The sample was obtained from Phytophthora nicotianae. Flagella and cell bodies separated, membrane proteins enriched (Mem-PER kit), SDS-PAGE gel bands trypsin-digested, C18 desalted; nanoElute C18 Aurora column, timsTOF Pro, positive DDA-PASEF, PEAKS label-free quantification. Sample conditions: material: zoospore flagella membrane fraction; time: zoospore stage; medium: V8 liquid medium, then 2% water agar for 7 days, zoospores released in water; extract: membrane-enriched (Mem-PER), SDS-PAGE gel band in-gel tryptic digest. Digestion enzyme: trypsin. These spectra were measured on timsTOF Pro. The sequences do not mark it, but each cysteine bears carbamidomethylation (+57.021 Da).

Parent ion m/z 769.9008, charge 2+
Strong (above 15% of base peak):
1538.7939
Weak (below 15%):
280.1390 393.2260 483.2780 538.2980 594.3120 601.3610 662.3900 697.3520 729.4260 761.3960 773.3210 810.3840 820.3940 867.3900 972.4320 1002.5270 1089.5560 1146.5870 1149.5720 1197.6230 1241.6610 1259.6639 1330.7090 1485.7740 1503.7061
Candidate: AHAIGSGSEGALNNLK
Conf.: 99%
Alternatives: nothing close
Mods: none; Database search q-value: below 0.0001; Source protein: Proteasome subunit alpha type (AM587_10011840, W2G0V2); Location: 170-185; Protein's organism: Phytophthora nicotianae; Neutral mass: 1537.787 Da; Order not shown by the fragments: A1-H2, G7-E9, L12-K16
Peak identities: parent (1538.7939); y14 (1330.7090); parent-NH3^2+ (761.3960); y13 (1259.6639); y12 (1146.5870); b3 (280.1390); y10 (1002.5270); y7 (729.4260); b9 (810.3840); b4 (393.2260); y13-H2O (1241.6610); b10 (867.3900); y5 (601.3610); y11 (1089.5560)